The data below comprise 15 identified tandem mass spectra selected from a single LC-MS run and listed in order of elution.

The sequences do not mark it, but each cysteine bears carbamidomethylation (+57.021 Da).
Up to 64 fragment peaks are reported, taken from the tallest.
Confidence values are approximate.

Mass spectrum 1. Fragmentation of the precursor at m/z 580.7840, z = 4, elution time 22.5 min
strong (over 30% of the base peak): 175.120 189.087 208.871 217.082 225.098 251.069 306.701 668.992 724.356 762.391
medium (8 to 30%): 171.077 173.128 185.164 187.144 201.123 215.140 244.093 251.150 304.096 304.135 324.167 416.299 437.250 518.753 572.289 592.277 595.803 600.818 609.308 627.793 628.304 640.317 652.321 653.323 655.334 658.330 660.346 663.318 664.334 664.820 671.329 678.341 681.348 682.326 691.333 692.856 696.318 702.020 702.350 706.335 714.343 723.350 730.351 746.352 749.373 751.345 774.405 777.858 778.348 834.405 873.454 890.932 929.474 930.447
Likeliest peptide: SEVSHLIYHADTDKDTM[Oxidation]LTK (prob. 90%)
Modified residues: oxidation on M17 | Precursor error: +0.7 ppm | Share of listed intensity explained: 31% | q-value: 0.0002 | Neutral mass: 2319.107 Da
Ion assignments:
724.356 y(6)
592.277 y(10)++
627.793 y(11)++ +A
696.318 y(12)++ +H
777.858 y(13)++ +Y
834.405 y(14)++ +I
890.932 y(15)++ +L
668.992 y(17)+++ +SH
702.020 y(18)+++ +V
217.082 b(2) +SE
653.323 b(6)
929.474 b(8) +IY
706.335 y(6)-H2O
189.087 a(2)
324.167 internal VSH
437.250 internal VSHL
702.350 y(18)+++ 13C

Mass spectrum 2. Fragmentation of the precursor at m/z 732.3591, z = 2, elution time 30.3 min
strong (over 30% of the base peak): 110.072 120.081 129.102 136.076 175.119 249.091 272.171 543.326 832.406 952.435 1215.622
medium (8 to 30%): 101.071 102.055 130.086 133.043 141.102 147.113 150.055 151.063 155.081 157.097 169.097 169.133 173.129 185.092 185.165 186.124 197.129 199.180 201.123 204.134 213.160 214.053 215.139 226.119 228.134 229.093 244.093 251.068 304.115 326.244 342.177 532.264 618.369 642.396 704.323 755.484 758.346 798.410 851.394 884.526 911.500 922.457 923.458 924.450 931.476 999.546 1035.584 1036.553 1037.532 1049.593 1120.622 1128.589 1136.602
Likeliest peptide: TM[Oxidation]SEDELVSAIPR (prob. 99%)
Modified residues: oxidation on M2 | Precursor error: +4.3 ppm | Share of listed intensity explained: 25% | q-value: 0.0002 | Neutral mass: 1462.704 Da
Ion assignments:
175.119 y(1) +R
272.171 y(2) +P
543.326 y(5) +SAI
642.396 y(6) +V
755.484 y(7) +L
884.526 y(8) +E
999.546 y(9) +D
1128.589 y(10) +E
1215.622 y(11) +S
249.091 b(2) +TM[Oxidation]
185.092 b(2)-CH4SO
102.055 imm(E)

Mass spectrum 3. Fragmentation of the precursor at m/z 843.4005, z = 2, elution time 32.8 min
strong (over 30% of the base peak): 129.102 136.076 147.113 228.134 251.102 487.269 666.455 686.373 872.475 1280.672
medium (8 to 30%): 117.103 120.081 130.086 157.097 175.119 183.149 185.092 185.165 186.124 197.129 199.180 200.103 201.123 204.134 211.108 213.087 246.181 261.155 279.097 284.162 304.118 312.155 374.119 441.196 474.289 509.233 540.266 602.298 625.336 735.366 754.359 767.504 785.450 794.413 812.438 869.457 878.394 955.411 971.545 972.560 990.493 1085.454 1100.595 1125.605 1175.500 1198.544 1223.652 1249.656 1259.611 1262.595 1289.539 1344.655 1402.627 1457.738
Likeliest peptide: SPVLNGYGCFCGLGGK (prob. 90%)
Modified residues: only the fixed ones | Precursor error: +9.7 ppm | Share of listed intensity explained: 27% | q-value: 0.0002 | Neutral mass: 1684.786 Da
Ion assignments:
147.113 y(1) +K
204.134 y(2) +G
261.155 y(3) +G
955.411 y(9)
1175.500 y(11) +GY
1289.539 y(12) +N
1402.627 y(13) +L
185.092 b(2) +SP
284.162 b(3) +V
129.102 y(1)-H2O
130.086 y(1)-NH3
186.124 y(2)-H2O
157.097 a(2)
120.081 imm(F)
136.076 imm(Y)
Probable second peptide in the scan: DYQGPDDETPPLLVK, 2+, precursor 843.91. Ions: y(2) 246.181, b(2) 279.097, y(6) 666.455, y(7) 767.504, y(11) 1223.652, y(12) 1280.672

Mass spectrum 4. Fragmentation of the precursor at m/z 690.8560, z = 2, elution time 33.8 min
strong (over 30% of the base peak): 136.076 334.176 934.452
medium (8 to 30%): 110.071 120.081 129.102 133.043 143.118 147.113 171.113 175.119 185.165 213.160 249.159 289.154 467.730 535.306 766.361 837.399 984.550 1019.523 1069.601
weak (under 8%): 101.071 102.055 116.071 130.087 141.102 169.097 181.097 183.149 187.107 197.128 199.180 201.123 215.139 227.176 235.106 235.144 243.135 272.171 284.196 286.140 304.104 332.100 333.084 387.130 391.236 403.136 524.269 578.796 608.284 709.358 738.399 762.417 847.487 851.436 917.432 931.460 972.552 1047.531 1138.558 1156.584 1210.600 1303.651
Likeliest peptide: AVYLPAGGQWYR (prob. 99%)
Modified residues: none | Precursor error: -0.8 ppm | Share of listed intensity explained: 52% | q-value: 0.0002 | Neutral mass: 1379.697 Da
Ion assignments:
175.119 y(1) +R
766.361 y(6)
837.399 y(7) +A
934.452 y(8) +P
467.730 y(8)++
1047.531 y(9) +L
1210.600 y(10) +Y
171.113 b(2) +AV
334.176 b(3) +Y
917.432 y(8)-NH3
143.118 a(2)
141.102 internal PA-CO
169.097 internal PA
101.071 imm(Q)
136.076 imm(Y)
Probable second peptide in the scan: CGNAAYVYCGDILFHGDTFQAKPR, 4+, precursor 690.82. Ions: y(2) 272.171, b(3) 332.100, b(4) 403.136, y(9) 1019.523, y(10) 1156.584, y(11) 1303.651

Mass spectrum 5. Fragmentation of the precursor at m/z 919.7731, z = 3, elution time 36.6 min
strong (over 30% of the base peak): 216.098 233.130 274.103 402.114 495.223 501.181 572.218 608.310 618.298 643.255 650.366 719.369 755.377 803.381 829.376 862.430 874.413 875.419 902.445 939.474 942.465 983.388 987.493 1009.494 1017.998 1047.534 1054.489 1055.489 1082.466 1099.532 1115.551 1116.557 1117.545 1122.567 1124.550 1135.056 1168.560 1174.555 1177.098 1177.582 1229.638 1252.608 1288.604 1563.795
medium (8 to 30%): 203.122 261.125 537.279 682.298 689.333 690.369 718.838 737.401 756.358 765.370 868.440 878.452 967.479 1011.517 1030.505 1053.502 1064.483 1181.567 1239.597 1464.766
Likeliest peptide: TGDMPYAGTDANVTLQLFGDKGQTEK (prob. 90%)
Modified residues: none | Precursor error: +0.4 ppm | Share of listed intensity explained: 15% | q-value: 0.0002 | Neutral mass: 2756.297 Da
Ion assignments:
690.369 y(6)
862.430 y(8) +GD
1009.494 y(9) +F
1122.567 y(10) +L
1464.766 y(13) +TLQ
1011.517 y(19)++
1177.098 y(22)++ +PYA
274.103 b(3) +TGD
1168.560 y(22)-NH3++

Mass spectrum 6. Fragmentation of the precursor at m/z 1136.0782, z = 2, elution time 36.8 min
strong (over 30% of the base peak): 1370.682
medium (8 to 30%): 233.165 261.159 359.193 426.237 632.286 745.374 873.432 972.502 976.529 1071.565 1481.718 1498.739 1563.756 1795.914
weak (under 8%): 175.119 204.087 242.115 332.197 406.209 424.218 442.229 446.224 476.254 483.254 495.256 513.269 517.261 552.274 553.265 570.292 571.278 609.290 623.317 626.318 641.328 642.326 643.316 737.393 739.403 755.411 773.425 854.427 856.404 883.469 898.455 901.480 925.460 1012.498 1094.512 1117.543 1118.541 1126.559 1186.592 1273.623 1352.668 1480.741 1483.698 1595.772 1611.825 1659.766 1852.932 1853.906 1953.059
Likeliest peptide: FLASGPSLQPSDVVQIDASPDK (prob. 99%)
Modified residues: none | Precursor error: -0.5 ppm | Share of listed intensity explained: 70% | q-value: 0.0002 | Neutral mass: 2270.142 Da
Ion assignments:
359.193 y(3) +PDK
446.224 y(4) +S
517.261 y(5) +A
632.286 y(6) +D
745.374 y(7) +I
873.432 y(8) +Q
972.502 y(9) +V
1071.565 y(10) +V
1186.592 y(11) +D
1273.623 y(12) +S
1370.682 y(13) +P
1498.739 y(14) +Q
1611.825 y(15) +L
1795.914 y(17) +PS
898.455 y(17)++
1852.932 y(18) +G
261.159 b(2) +FL
332.197 b(3) +A
476.254 b(5) +SG
773.425 b(8) +PSL
901.480 b(9) +Q
856.404 y(8)-NH3
1352.668 y(13)-H2O
1480.741 y(14)-H2O
1481.718 y(14)-NH3
642.326 b(7)-H2O
755.411 b(8)-H2O
883.469 b(9)-H2O
233.165 a(2)
242.115 internal SGP
426.237 internal PSLQ
442.229 internal DVVQ
626.318 internal PSDVVQ

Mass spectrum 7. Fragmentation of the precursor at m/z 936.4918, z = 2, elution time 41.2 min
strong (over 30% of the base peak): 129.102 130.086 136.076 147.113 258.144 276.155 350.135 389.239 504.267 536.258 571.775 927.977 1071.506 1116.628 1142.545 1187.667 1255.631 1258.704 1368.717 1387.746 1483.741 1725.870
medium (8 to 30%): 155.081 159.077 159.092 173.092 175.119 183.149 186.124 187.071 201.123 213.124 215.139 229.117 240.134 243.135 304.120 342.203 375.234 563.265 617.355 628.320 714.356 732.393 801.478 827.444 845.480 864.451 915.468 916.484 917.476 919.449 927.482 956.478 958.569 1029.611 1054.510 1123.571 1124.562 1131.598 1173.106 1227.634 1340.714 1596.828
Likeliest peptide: NRLNSELEDALIDLEK (prob. 99%)
Modified residues: none | Precursor error: +2.9 ppm | Share of listed intensity explained: 64% | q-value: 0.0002 | Neutral mass: 1870.969 Da
Ion assignments:
147.113 y(1) +K
276.155 y(2) +E
389.239 y(3) +L
504.267 y(4) +D
617.355 y(5) +I
801.478 y(7) +AL
714.356 b(6)
827.444 b(7) +L
956.478 b(8) +E
1071.506 b(9) +D
536.258 b(9)++
1142.545 b(10) +A
571.775 b(10)++
1255.631 b(11) +L
628.320 b(11)++
1368.717 b(12) +I
1483.741 b(13) +D
1596.828 b(14) +L
1725.870 b(15) +E
129.102 y(1)-H2O
130.086 y(1)-NH3
258.144 y(2)-H2O
563.265 b(10)-NH3++
1227.634 a(11)
1340.714 a(12)
927.482 precursor-H2O++
927.977 precursor-NH3++
159.077 internal DA-CO
187.071 internal DA
201.123 internal ID-CO
215.139 internal EL-CO
229.117 internal ID
243.135 internal EL
342.203 internal LID

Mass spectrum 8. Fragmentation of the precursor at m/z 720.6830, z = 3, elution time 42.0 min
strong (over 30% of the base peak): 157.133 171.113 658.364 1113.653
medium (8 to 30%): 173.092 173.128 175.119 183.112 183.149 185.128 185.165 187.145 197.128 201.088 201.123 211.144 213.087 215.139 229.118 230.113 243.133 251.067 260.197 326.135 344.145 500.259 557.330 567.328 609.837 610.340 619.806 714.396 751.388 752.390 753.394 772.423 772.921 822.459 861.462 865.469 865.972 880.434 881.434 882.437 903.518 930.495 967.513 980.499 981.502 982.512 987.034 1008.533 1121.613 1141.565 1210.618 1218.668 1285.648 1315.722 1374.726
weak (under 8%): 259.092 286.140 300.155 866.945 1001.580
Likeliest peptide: VAEEADDDPPLFFFYTKR (prob. 99%)
Modified residues: none | Precursor error: +2.8 ppm | Share of listed intensity explained: 28% | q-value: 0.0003 | Neutral mass: 2159.027 Da
Ion assignments:
175.119 y(1) +R
567.328 y(4) +YTK
714.396 y(5) +F
861.462 y(6) +F
1008.533 y(7) +F
1121.613 y(8) +L
1218.668 y(9) +P
609.837 y(9)++
1315.722 y(10) +P
658.364 y(10)++
171.113 b(2) +VA
300.155 b(3) +E
610.340 y(9)++ 13C

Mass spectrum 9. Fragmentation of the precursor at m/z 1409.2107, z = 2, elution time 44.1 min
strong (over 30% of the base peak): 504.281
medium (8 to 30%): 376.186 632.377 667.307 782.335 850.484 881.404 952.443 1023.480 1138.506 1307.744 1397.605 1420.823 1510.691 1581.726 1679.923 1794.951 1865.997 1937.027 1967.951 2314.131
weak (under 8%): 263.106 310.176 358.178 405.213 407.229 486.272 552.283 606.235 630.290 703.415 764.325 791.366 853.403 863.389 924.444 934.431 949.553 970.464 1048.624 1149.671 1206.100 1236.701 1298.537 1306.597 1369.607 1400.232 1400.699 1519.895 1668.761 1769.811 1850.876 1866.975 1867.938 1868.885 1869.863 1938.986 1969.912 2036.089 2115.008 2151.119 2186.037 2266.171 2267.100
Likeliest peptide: KFEFDDVAADCVLASTVVFAKPPYK (prob. 99%)
Modified residues: only the fixed ones | Precursor error: -0.9 ppm | Share of listed intensity explained: 89% | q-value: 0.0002 | Neutral mass: 2816.407 Da
Ion assignments:
310.176 y(2) +YK
407.229 y(3) +P
504.281 y(4) +P
632.377 y(5) +K
703.415 y(6) +A
850.484 y(7) +F
949.553 y(8) +V
1048.624 y(9) +V
1149.671 y(10) +T
1236.701 y(11) +S
1307.744 y(12) +A
1420.823 y(13) +L
1519.895 y(14) +V
1679.923 y(15) +C
1794.951 y(16) +D
1865.997 y(17) +A
1937.027 y(18) +A
2036.089 y(19) +V
2151.119 y(20) +D
2266.171 y(21) +D
405.213 b(3) +KFE
552.283 b(4) +F
667.307 b(5) +D
782.335 b(6) +D
881.404 b(7) +V
952.443 b(8) +A
1023.480 b(9) +A
1138.506 b(10) +D
1298.537 b(11) +C
1397.605 b(12) +V
1510.691 b(13) +L
1581.726 b(14) +A
791.366 b(14)++
1668.761 b(15) +S
1769.811 b(16) +T
1868.885 b(17) +V
1967.951 b(18) +V
2115.008 b(19) +F
2186.037 b(20) +A
2314.131 b(21) +K
1206.100 b(22)++ +P
486.272 y(4)-H2O
764.325 b(6)-H2O
863.389 b(7)-H2O
934.431 b(8)-H2O
1850.876 b(17)-H2O
924.444 a(8)
1369.607 a(12)
1400.699 precursor-NH3++
358.178 internal PPY

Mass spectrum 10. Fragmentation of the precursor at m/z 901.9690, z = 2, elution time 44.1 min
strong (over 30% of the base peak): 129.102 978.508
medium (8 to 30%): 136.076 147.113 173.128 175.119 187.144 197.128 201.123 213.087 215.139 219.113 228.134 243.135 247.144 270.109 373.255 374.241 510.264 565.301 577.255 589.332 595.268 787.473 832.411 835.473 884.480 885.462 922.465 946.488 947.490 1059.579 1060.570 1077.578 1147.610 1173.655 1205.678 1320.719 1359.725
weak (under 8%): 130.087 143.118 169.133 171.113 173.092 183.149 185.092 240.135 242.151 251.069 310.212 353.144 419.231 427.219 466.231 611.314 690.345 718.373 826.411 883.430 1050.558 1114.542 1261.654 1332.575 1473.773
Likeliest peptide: EIGPDTLVPCFTVNLK (prob. 90%)
Modified residues: only the fixed ones | Precursor error: -2.8 ppm | Share of listed intensity explained: 38% | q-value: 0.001 | Neutral mass: 1801.923 Da
Ion assignments:
147.113 y(1) +K
374.241 y(3) +NL
978.508 y(8)
1077.578 y(9) +V
243.135 b(2) +EI
129.102 y(1)-H2O
130.087 y(1)-NH3
1059.579 y(9)-H2O
1060.570 y(9)-NH3
1173.655 y(10)-NH3
595.268 b(6)-H2O
215.139 a(2)
270.109 internal GPD
310.212 internal LVP
427.219 internal PDTL

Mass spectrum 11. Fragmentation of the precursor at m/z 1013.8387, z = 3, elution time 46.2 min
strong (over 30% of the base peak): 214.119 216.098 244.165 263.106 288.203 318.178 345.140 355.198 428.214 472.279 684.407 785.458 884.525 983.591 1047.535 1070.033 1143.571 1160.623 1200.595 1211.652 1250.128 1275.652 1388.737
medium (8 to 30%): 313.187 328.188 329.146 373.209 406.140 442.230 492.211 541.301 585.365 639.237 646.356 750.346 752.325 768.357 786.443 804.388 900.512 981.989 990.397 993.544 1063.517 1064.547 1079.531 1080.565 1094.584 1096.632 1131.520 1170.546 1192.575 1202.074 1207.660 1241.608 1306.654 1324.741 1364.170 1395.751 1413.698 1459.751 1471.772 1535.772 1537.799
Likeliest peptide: VNVDIVNFGEETANSDKLTSFINTLNGK (prob. 90%)
Modified residues: none | Precursor error: -8.3 ppm | Share of listed intensity explained: 33% | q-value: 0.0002 | Neutral mass: 3038.494 Da
Ion assignments:
318.178 y(3) +NGK
646.356 y(6) +NTL
993.544 y(9) +SFI
1094.584 y(10) +T
1207.660 y(11) +L
1537.799 y(14) +SDK
1070.033 y(20)++
1143.571 y(21)++ +F
1200.595 y(22)++ +N
1250.128 y(23)++ +V
1306.654 y(24)++ +I
1364.170 y(25)++ +D
1413.698 y(26)++ +V
214.119 b(2) +VN
313.187 b(3) +V
428.214 b(4) +D
541.301 b(5) +I
1241.608 y(23)-NH3++
328.188 internal VDI
329.146 internal NVD
442.230 internal NVDI

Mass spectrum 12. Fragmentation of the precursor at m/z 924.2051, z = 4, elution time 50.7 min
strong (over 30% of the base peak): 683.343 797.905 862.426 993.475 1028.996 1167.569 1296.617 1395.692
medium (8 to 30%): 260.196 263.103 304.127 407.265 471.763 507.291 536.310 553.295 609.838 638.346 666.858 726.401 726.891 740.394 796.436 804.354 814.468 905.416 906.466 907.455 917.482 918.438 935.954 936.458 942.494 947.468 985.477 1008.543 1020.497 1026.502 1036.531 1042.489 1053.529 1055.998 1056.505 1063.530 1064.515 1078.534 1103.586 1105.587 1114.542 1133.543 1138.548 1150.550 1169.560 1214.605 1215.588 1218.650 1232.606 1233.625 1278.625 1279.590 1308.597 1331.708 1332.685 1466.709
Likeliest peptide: GVPPQLAKGHQYLGGFDEFDAAVENEQLM[Oxidation]EFLK (prob. 90%)
Modified residues: oxidation on M29 | Precursor error: +2.5 ppm | Share of listed intensity explained: 26% | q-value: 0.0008 | Neutral mass: 3692.791 Da
Ion assignments:
260.196 y(2) +LK
407.265 y(3) +F
536.310 y(4) +E
683.343 y(5) +M[Oxidation]
1053.529 y(8) +EQL
1167.569 y(9) +N
1296.617 y(10) +E
1395.692 y(11) +V
1466.709 y(12) +A
1114.542 b(21)++
906.466 y(7)-H2O
907.455 y(7)-NH3
1150.550 y(9)-NH3
1279.590 y(10)-NH3
507.291 internal PPQLA

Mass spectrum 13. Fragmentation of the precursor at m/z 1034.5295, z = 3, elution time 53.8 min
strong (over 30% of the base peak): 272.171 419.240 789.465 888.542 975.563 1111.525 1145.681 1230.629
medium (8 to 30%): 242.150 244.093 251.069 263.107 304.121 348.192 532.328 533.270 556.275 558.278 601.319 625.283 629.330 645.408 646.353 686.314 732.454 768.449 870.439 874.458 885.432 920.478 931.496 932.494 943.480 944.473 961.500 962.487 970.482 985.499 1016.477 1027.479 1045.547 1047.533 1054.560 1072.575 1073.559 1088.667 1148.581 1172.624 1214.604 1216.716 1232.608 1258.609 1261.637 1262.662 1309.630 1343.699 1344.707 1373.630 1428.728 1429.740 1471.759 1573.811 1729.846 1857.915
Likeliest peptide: IAYLNGLDSPIAGADGQNDAGLSVGSLLFPR (prob. 90%)
Modified residues: none | Precursor error: -5.2 ppm | Share of listed intensity explained: 44% | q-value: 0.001 | Neutral mass: 3100.567 Da
Ion assignments:
272.171 y(2) +PR
419.240 y(3) +F
532.328 y(4) +L
645.408 y(5) +L
732.454 y(6) +S
789.465 y(7) +G
888.542 y(8) +V
975.563 y(9) +S
1088.667 y(10) +L
1145.681 y(11) +G
1216.716 y(12) +A
1573.811 y(15) +QND
348.192 b(3) +IAY
1471.759 b(15)
1428.728 y(14)-NH3
242.150 internal IAG
244.093 internal GAD
1429.740 y(14)-NH3 13C

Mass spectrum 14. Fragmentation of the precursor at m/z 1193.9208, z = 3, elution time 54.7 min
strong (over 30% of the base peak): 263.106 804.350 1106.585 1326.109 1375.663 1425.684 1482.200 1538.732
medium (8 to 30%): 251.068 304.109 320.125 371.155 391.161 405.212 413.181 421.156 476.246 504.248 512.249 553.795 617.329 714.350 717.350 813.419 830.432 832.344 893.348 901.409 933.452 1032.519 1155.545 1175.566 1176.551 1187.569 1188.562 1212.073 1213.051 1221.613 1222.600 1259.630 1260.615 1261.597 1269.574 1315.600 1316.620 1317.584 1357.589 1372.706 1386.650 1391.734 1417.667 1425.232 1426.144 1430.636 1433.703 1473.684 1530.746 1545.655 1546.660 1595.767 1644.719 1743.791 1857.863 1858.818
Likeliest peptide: GFDALLNVVLDNTTECLRDPDDPFKLTDETR (prob. 90%)
Modified residues: only the fixed ones | Precursor error: +5.8 ppm | Share of listed intensity explained: 50% | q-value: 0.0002 | Neutral mass: 3578.741 Da
Ion assignments:
405.212 y(3) +ETR
1106.585 y(9)
553.795 y(9)++
1221.613 y(10) +D
1433.703 y(12) +PD
717.350 y(12)++
1212.073 y(20)++
1269.574 y(21)++ +D
1326.109 y(22)++ +L
1375.663 y(23)++ +V
1482.200 y(25)++ +NV
1538.732 y(26)++ +L
320.125 b(3) +GFD
391.161 b(4) +A
504.248 b(5) +L
617.329 b(6) +L
830.432 b(8) +NV
1372.706 b(13)
1530.746 b(27)++
1317.584 y(22)-NH3++
1473.684 y(25)-NH3++
714.350 b(7)-NH3
813.419 b(8)-NH3

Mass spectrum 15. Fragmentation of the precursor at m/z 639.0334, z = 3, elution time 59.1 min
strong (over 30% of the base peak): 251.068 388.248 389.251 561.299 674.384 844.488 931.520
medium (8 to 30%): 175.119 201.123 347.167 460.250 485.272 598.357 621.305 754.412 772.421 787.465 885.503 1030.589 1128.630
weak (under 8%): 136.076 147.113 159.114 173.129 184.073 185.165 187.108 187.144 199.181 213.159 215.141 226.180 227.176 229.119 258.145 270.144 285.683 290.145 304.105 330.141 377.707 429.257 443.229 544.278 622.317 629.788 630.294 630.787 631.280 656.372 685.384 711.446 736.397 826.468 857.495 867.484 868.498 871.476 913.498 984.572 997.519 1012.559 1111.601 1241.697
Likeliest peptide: AGKDLISSLVSGLLTIGDR (prob. 99%)
Modified residues: none | Precursor error: -0.1 ppm | Share of listed intensity explained: 61% | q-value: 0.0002 | Neutral mass: 1914.078 Da
Ion assignments:
175.119 y(1) +R
290.145 y(2) +D
347.167 y(3) +G
460.250 y(4) +I
561.299 y(5) +T
674.384 y(6) +L
787.465 y(7) +L
844.488 y(8) +G
931.520 y(9) +S
1030.589 y(10) +V
485.272 b(5)
598.357 b(6) +I
685.384 b(7) +S
772.421 b(8) +S
885.503 b(9) +L
984.572 b(10) +V
1128.630 b(12) +SG
330.141 y(3)-NH3
443.229 y(4)-NH3
656.372 y(6)-H2O
754.412 b(8)-H2O
377.707 b(8)-H2O++
1111.601 b(12)-NH3
159.114 internal VS-CO
173.129 internal IS-CO
185.165 internal LV-CO
187.108 internal VS
187.144 internal LT-CO
199.181 internal LI-CO
201.123 internal IS
213.159 internal LV
215.141 internal LT
227.176 internal LI
229.119 internal DL
258.145 internal SGL

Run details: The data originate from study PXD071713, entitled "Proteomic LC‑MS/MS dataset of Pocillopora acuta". Taxonomy: Pocillopora acuta. Sample details: material: whole larvae (pool of 10); time: planula larva. Digest: trypsin. MS instrument: Q Exactive HF | fragmentation: HCD.